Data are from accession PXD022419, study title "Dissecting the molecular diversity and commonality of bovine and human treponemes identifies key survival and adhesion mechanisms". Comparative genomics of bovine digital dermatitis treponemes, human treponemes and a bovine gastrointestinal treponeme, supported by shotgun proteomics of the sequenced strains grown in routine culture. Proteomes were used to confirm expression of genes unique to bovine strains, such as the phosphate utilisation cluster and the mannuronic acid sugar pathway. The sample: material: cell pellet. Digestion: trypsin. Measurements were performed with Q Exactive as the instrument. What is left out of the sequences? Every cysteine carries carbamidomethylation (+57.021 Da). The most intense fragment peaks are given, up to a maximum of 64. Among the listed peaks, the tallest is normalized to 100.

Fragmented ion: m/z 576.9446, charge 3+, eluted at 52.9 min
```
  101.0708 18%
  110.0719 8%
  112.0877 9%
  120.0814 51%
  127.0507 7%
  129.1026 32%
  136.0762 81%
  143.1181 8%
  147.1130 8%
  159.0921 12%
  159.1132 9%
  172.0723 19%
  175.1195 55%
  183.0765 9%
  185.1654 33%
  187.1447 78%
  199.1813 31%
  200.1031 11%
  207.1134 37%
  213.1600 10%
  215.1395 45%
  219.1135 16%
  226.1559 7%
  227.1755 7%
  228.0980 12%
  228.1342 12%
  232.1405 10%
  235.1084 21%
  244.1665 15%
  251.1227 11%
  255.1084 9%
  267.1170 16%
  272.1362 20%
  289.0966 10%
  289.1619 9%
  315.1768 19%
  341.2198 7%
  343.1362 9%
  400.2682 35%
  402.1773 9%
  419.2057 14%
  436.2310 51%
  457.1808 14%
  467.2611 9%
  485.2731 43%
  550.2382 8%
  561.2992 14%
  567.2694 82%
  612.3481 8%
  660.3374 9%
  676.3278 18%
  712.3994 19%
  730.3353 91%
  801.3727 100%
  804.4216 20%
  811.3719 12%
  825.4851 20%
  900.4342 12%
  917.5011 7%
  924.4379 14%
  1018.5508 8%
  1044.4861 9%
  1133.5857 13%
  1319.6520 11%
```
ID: NGGNLGATGSVAYMFNR
Reliability: 99%
Formula: C73H113N23O24S | Theoretical neutral mass: 1727.8050 Da | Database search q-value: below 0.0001
Peak assignments: 112.0877 = Imm-R-NH3 | 120.0814 = Imm-F | 136.0762 = Imm-Y | 172.0723 = b_2 | 175.1195 = y_1 | 207.1134 = int. AY-CO | 228.1342 = int. NL | 235.1084 = int. AY | 272.1362 = y_2-NH3 | 289.1619 = y_2 | 343.1362 = b_4 | 419.2057 = y_3-NH3 | 436.2310 = y_3 | 550.2382 = y_4-NH3 | 567.2694 = y_4 | 730.3353 = y_5 | 801.3727 = y_6 | 811.3719 = b_10-H2O | 900.4342 = y_7 | 1044.4861 = y_9
Probable co-eluting peptide: VLAQWDTIKDTVEGR, 3+, precursor 577.64. Ions: 213.1600 = b_2 | 232.1405 = y_2 | 561.2992 = y_5 | 676.3278 = y_6 | 804.4216 = y_7 | 917.5011 = y_8 | 1018.5508 = y_9 | 1133.5857 = y_10 | 1319.6520 = y_11